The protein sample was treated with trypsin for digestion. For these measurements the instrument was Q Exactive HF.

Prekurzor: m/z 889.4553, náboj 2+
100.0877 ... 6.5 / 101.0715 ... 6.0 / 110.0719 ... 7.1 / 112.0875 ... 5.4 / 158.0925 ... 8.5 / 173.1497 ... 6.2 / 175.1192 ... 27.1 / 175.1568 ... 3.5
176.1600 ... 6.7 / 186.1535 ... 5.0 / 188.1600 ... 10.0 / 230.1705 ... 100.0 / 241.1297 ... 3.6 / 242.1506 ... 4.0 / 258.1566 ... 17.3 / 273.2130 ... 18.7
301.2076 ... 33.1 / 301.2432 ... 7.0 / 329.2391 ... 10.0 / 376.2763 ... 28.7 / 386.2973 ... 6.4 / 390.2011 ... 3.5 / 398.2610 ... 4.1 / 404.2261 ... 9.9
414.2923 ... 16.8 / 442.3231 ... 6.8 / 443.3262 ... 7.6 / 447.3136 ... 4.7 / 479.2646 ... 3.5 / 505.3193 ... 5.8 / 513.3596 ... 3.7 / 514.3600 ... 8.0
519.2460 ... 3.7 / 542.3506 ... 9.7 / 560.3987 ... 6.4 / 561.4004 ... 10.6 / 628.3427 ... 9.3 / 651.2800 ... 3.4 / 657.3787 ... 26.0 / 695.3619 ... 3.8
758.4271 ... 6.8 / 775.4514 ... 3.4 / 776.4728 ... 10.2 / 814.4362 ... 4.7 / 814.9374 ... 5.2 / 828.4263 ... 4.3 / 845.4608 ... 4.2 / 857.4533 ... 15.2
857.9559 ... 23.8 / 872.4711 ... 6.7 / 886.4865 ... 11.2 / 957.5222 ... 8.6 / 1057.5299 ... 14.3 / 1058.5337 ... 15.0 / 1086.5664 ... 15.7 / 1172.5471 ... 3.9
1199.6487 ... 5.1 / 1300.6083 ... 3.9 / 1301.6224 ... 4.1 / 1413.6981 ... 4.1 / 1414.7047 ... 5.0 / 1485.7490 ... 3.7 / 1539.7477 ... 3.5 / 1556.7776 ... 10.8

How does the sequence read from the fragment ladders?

A neutral mass of 1776.896 Da follows from the precursor at m/z 889.4553 with charge 2+.

Stepping through the b ions from the N-terminus, beginning from a proton (1.007):
b1 301.2076: +300.2003 = A with the terminal +229.16
b2 414.2923: +113.0847 = L/I
b3 542.3506: +128.0583 = Q
b4 657.3787: +115.0281 = D
b5 758.4271: +101.0484 = T
b6 886.4865: +128.0594 = Q
b7 957.5222: +71.0357 = A
b8 1086.5664: +129.0442 = E
b9 1199.6487: +113.0823 = L/I
Interval from the last b ion to the full peptide (MH+ less H2O): 560.24 = a gap, not read here

Putting the steps together: [TMT6plex]-ALQDTQAEL[560.24 Da]. This is not a full sequence. L is written for L/I.

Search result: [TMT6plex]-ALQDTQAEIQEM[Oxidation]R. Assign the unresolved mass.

560.24: QEM[Oxidation]R, 560.238 by calculation
Whole peptide: calculated 1776.888 Da, measured 1776.896.

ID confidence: high
Assigned peaks: immonium Q = 101.0715; immonium R-NH3 = 112.0875; y(1)-NH3+ = 158.0925; y(1)+ = 175.1192; intact tag = 230.1705; y(2)-CH4SO+ = 258.1566; a(1)+ = 273.2130; b(1)+ = 301.2076; a(2)+ = 386.2973; b(2)+ = 414.2923; a(3)+ = 514.3600; b(3)+ = 542.3506; y(5)-CH4SO+ = 628.3427; b(4)+ = 657.3787; b(5)+ = 758.4271; y(7)-CH4SO+ = 828.4263; parent-CH4SO++ = 857.4533; parent-CH4SO++ M+1 = 857.9559; b(6)+ = 886.4865; b(7)+ = 957.5222; y(9)-CH4SO+ = 1057.5299; y(9)-CH4SO+ M+1 = 1058.5337; b(8)+ = 1086.5664; b(9)+ = 1199.6487; y(11)-CH4SO+ = 1300.6083; y(11)-CH4SO+ M+1 = 1301.6224; y(12)-CH4SO+ = 1413.6981; y(12)-CH4SO+ M+1 = 1414.7047